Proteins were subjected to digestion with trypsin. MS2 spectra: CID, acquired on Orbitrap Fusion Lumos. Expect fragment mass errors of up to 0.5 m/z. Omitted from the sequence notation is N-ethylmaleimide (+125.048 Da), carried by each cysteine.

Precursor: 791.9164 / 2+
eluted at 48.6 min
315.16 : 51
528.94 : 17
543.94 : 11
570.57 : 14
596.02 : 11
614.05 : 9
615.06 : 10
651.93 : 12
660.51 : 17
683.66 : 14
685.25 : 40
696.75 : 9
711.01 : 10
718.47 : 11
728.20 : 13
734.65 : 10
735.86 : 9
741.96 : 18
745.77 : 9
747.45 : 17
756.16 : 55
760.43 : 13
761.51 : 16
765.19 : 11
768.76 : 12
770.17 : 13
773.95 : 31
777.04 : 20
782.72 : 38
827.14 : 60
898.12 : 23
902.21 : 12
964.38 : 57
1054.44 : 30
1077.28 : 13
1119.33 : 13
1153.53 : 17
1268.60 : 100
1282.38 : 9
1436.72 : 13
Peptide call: VYENLHAAGVVDPAK - 0.99
Elemental formula: C71H111N19O22
Monoisotopic mass: 1581.8151 Da
Precursor error: +2.0 ppm
Intensity explained: 62%
Bond coverage: 8 of 14
Precursor neutral mass: 1581.818 Da
Specificity: one end was not made by the enzyme
Order taken from the database: V1-E3, H6-A8, G9-V10, P13-A14
Labelled peaks: [(315.16, "y3"), (528.94, "y5"), (596.02, "y12++"), (685.25, "y7"), (728.20, "a6"), (756.16, "b6 or y8"), (782.72, "precursor-H2O++"), (827.14, "y9 or b7"), (898.12, "b8"), (964.38, "y10"), (1054.44, "b10"), (1077.28, "y11"), (1153.53, "b11"), (1268.60, "b12"), (1436.72, "b14")]